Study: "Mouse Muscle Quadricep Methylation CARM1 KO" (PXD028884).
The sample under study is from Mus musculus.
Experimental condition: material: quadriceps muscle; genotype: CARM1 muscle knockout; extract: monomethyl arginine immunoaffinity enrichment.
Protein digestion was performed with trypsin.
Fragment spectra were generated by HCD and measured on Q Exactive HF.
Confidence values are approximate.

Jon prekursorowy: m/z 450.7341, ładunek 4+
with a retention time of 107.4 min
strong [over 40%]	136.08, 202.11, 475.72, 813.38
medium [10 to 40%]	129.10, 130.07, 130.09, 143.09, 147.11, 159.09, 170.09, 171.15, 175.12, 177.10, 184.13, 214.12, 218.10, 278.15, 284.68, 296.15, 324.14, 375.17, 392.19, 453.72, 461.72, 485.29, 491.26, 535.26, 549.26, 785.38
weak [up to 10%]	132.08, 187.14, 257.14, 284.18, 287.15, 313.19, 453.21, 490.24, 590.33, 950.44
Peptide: [+57.0215]-FREWHHFLVVNMK
Confidence in the match: 65%
Lower-ranked matches: none of these [35%]
Observed mass: 1798.907 Da
Peak annotations: [(147.11, "y1"), (278.15, "y2"), (392.19, "y3"), (491.26, "y4"), (590.33, "y5"), (490.24, "b3"), (813.38, "b5"), (950.44, "b6"), (475.72, "b6²⁺"), (549.26, "b7²⁺"), (129.10, "y1-H2O"), (130.09, "y1-NH3"), (375.17, "y3-NH3"), (177.10, "a1"), (785.38, "a5"), (214.12, "internal VN"), (296.15, "internal WH-CO"), (313.19, "internal VVN"), (324.14, "internal WH"), (159.09, "immonium W")]